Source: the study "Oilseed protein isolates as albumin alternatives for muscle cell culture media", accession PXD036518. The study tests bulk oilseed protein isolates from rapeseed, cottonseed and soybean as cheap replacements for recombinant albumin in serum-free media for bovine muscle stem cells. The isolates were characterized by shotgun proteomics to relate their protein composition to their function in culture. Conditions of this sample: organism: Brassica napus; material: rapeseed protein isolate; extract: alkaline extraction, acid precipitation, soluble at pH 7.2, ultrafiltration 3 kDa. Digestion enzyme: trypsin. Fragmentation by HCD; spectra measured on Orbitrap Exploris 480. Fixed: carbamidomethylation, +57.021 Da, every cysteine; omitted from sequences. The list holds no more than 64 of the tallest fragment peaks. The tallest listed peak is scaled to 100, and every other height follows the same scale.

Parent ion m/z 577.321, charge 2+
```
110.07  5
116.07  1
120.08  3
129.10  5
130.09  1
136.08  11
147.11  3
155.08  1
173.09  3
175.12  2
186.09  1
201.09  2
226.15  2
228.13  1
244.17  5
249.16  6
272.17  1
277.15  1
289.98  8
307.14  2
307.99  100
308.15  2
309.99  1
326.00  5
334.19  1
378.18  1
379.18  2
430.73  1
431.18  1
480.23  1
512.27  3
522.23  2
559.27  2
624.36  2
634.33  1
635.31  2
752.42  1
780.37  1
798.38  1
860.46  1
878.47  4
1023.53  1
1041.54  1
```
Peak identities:
* 147.11 = y1 +K
* 244.17 = y2 +P
* 277.15 = b2 +IY
* 129.10 = y1-18
* 130.09 = y1-17
* 226.15 = y2-18
* 860.46 = y8-17
* 430.73 = y8-17^2
* 1023.53 = y9-17
* 512.27 = y9-17^2
* 780.37 = b7-17
* 249.16 = a2
* 110.07 = H immonium
* 136.08 = Y immonium
Match: IYQT(-18.01)ATHLPK (20%); or IYQTAT(-18.01)HLPK (20%)